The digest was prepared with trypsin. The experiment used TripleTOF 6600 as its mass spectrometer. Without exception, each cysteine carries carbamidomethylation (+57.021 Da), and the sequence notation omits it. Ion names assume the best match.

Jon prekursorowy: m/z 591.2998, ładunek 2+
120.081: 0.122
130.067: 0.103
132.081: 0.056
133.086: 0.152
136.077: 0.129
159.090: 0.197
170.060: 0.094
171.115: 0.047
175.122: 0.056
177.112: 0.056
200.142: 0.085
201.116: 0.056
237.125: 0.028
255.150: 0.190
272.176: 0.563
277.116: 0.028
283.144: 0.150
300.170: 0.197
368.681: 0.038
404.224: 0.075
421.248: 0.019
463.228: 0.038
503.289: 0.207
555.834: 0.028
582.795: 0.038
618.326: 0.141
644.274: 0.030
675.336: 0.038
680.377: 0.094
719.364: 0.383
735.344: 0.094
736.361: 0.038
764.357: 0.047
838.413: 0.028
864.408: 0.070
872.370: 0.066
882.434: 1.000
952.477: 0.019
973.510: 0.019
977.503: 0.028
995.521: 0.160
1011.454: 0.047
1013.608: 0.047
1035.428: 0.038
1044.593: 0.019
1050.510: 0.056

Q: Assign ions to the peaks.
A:
175.12 → y1 +R
404.22 → y3 +TQ
503.29 → y4 +V
618.33 → y5 +D
719.36 → y6 +T
882.43 → y7 +Y
995.52 → y8 +L
300.17 → b2 +WL
463.23 → b3 +Y
864.41 → y7-H2O
977.50 → y8-H2O
272.18 → a2
582.80 → prec-NH3²⁺
136.08 → immonium Y
159.09 → immonium W

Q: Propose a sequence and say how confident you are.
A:
1) WLYTDVTQR (prob. 99%)

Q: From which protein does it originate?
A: Acyl-coenzyme A oxidase (LOC101509146, A0A1S2YXY3), residues 353 to 361.

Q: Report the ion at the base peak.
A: The identity of the m/z 882.434 peak is y7: the last 7 residues (YTDVTQR), charge 1+.